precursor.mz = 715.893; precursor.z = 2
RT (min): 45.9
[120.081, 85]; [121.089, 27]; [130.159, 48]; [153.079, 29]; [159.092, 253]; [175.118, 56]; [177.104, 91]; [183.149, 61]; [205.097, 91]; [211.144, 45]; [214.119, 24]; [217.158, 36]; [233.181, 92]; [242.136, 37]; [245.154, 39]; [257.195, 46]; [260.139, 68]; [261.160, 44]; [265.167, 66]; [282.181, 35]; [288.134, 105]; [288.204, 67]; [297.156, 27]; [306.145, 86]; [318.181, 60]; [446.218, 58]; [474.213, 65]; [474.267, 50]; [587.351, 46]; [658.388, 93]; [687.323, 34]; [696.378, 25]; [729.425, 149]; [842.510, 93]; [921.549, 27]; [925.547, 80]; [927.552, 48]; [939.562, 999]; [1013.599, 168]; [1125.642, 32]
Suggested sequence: GFTWPLAAIGELR
Confidence in the match: high, 99%
PTMs: none
Molecular formula: C68H103N17O17
Calculated mass: 1429.7718 Da
Intensity explained: 71%
Bonds covered: 10 of 12
Measured neutral mass: 1429.771 Da
Order not shown by the fragments: G1-F2, G10-E11
Peak identities: y1 (175.118) | y2 (288.204) | y4 (474.267) | y5 (587.351) | y6 (658.388) | y7 (729.425) | y8 (842.510) | y9 (939.562) | y10 (1125.642) | b2 (205.097) | b3 (306.145) | y9-H2O (921.549) | b3-H2O (288.134) | b4-H2O (474.213) | a2 (177.104) | PL-CO internal (183.149) | PL internal (211.144) | PLA internal (282.181) | immonium F (120.081) | immonium W (159.092)

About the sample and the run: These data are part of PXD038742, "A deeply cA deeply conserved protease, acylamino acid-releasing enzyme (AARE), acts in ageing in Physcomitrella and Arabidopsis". Sample conditions: organism: Physcomitrella patens. Protease used: trypsin. Acquisition was done on Q Exactive.